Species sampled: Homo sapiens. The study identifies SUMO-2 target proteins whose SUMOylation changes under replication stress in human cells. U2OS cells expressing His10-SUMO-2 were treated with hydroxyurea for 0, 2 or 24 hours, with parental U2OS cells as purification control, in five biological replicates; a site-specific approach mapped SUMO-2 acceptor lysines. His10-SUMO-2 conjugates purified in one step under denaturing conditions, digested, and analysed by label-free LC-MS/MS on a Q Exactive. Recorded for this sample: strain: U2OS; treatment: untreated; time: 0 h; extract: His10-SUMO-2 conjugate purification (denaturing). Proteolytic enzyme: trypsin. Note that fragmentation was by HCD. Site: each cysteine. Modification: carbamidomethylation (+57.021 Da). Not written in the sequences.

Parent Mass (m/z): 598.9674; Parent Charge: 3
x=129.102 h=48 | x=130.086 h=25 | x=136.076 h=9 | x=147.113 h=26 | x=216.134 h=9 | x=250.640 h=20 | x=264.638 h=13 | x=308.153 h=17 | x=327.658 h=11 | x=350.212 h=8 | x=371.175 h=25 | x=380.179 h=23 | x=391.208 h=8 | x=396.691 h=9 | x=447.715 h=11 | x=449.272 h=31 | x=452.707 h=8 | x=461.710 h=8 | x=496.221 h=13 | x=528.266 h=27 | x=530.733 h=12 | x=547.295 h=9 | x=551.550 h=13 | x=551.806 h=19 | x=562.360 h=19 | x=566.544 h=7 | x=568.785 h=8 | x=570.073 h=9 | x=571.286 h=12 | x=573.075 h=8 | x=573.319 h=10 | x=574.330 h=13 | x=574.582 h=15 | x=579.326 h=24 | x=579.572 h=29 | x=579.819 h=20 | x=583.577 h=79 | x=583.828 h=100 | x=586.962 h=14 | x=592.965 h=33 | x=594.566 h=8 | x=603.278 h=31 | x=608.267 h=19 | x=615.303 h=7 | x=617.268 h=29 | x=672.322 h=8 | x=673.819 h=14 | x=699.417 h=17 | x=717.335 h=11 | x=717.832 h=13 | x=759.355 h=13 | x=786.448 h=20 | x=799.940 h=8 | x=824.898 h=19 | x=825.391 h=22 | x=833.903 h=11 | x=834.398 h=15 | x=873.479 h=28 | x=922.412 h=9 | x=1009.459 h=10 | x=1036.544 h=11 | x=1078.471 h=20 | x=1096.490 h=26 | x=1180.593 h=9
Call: RFSHSGSYSSHISSKK, firm, 99%
Elemental formula: C77H119N25O25; Theoretical neutral mass: 1793.8809 Da; Intensity explained: 54%; Neutral mass: 1793.880 Da; Order not shown by the fragments: R1-S3, S14-K15
Peaks accounted for: 129.102 [y1-H2O+] | 592.965 [p-H2O+++] | 449.272 [y4+] | 617.268 [b11++] | 873.479 [y8+] | 528.266 [b4+] | 1096.490 [b10+] | 147.113 [y1+] | 130.086 [y1-NH3+] | 371.175 [b7-H2O++] | 380.179 [b7++] | 786.448 [y7+] | 1078.471 [b10-H2O+] | 562.360 [y5+] | 824.898 [b15++] | 608.267 [b11-H2O++] | 308.153 [b5++] | 699.417 [y6+] | 673.819 [b12++] | 264.638 [b4++] | 496.221 [b9-H2O++] | 717.832 [b13++ 13C] | 759.355 [b7+] | 717.335 [b13++] | 1036.544 [y9+] | 327.658 [b6-H2O++] | 1009.459 [b9+] | 136.076 [immonium Y] | 1180.593 [y11+] | 216.134 [y4-H2O++] | 922.412 [b8+] | 452.707 [b8-H2O++] | 391.208 [b3+] | 672.322 [b6+] | 350.212 [y6++] | 461.710 [b8++] | 615.303 [b5+]